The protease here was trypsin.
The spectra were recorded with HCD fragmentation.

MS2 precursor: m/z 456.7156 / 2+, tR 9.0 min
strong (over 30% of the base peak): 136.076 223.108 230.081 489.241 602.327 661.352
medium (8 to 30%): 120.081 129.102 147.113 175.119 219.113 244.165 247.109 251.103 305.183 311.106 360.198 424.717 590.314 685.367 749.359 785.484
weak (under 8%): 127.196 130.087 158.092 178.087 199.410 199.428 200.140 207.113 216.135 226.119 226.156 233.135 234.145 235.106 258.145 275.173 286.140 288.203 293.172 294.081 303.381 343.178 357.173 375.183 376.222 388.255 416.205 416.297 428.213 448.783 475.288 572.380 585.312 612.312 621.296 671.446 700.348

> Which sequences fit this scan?
1. YM[Oxidation]IEANR (confident)

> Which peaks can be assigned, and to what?
136.08: imm Y
158.09: y1-NH3
175.12: y1
247.11: b2-CH4SO
311.11: b2
360.20: y3
375.18: y6(2+)
424.72: prec-CH4SO(2+)
428.21: internal IEAN
489.24: y4
602.33: y5
749.36: y6